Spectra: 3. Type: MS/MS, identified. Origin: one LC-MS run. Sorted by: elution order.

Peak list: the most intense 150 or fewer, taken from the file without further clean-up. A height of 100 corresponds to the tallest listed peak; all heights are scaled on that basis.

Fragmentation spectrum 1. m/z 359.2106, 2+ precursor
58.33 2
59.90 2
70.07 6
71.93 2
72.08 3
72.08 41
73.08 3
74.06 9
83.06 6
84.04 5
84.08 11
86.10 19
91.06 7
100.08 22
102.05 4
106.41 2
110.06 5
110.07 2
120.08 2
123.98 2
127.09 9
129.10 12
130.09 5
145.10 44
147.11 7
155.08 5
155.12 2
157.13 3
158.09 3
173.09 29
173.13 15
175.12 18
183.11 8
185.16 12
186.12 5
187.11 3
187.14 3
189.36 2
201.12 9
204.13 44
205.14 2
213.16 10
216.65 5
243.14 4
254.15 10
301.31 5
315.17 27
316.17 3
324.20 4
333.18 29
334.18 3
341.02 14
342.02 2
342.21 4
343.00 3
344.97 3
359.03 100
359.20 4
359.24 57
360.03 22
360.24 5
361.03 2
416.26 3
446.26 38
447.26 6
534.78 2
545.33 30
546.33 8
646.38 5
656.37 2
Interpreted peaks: 147.11 (y1), 204.13 (y2), 333.18 (y3), 446.26 (y4), 545.33 (y5), 646.38 (y6), 173.09 (b2), 129.10 (y1-H2O), 130.09 (y1-NH3), 186.12 (y2-H2O), 187.11 (y2-NH3), 315.17 (y3-H2O), 155.08 (b2-H2O), 254.15 (b3-H2O), 145.10 (a2), 173.13 (TV-CO internal), 183.11 (TV-H2O internal), 185.16 (VI-CO internal), 201.12 (TV internal), 213.16 (VI internal), 243.14 (IE internal), 72.08 (Imm-V), 74.06 (Imm-T), 84.04 (Imm-E-H2O), 84.08 (Imm-K-NH3), 86.10 (Imm-L/I), 102.05 (Imm-E), 73.08 (Imm-V iso1), 205.14 (y2 iso1), 316.17 (y3-H2O iso1), 334.18 (y3 iso1), 447.26 (y4 iso1), 546.33 (y5 iso1)
Peptide: ATVIEGK
Estimated confidence: very high, 99%
Error: -0.3 ppm
Protein's organism: Homo sapiens

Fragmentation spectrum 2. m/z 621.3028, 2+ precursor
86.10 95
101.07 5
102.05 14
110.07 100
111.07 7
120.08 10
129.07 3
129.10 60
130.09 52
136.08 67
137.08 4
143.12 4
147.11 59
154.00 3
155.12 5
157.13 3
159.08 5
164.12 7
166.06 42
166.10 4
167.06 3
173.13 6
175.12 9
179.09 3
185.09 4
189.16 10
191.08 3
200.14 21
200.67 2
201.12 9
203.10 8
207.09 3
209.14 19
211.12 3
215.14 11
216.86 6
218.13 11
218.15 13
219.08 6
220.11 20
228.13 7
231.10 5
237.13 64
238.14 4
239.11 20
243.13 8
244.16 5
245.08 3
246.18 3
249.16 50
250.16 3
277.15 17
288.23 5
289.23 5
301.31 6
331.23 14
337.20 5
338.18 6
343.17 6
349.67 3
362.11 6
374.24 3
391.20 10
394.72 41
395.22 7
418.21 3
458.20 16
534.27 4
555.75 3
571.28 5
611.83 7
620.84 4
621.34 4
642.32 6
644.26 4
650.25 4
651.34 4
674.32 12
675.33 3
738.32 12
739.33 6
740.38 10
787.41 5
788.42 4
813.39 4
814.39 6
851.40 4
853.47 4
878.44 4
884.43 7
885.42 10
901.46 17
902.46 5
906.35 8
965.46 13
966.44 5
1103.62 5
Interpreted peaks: 147.11 (y1), 374.24 (y3), 534.27 (y4), 738.32 (y6), 851.40 (y7), 965.46 (y8), 277.15 (b2), 391.20 (b3), 129.10 (y1-H2O), 130.09 (y1-NH3), 787.41 (y7-CH4SO), 901.46 (y8-CH4SO), 249.16 (a2), 86.10 (Imm-L/I), 136.08 (Imm-Y), 137.08 (Imm-Y iso1), 250.16 (a2 iso1), 739.33 (y6 iso1), 788.42 (y7-CH4SO iso1), 902.46 (y8-CH4SO iso1)
Peptide: YLNLGM(ox)C(cam)NLK
Estimated confidence: high, 85%
Close rivals: YLNLGM(ox)C(cam)NIK [very low, 15%]
Error: -2.7 ppm

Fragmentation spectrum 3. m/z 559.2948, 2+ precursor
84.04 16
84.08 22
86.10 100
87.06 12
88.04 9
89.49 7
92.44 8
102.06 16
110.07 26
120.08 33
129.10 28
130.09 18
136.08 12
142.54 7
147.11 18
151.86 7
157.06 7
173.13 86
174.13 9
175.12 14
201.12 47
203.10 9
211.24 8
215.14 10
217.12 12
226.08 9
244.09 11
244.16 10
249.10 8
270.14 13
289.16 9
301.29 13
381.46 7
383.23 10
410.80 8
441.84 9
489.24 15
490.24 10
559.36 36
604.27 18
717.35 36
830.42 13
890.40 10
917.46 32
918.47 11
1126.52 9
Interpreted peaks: 175.12 (y1), 289.16 (y2), 489.24 (y4), 604.27 (y5), 717.35 (y6), 830.42 (y7), 917.46 (y8), 201.12 (b2), 270.14 (b3-H2O), 383.23 (b4-H2O), 173.13 (a2), 226.08 (EN-H2O internal), 244.09 (EN internal), 84.04 (Imm-E-H2O), 86.10 (Imm-L/I), 87.06 (Imm-N), 88.04 (Imm-D), 102.06 (Imm-E), 174.13 (a2 iso1), 490.24 (y4 iso1), 918.47 (y8 iso1)
Peptide: SLSLLDAENR
Estimated confidence: very high, 99%
Error: -2.2 ppm
Protein's organism: Homo sapiens

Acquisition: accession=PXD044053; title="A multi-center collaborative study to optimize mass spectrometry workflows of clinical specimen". Sample origin: Homo sapiens. The digesting enzyme was trypsin. The fragmentation method was HCD.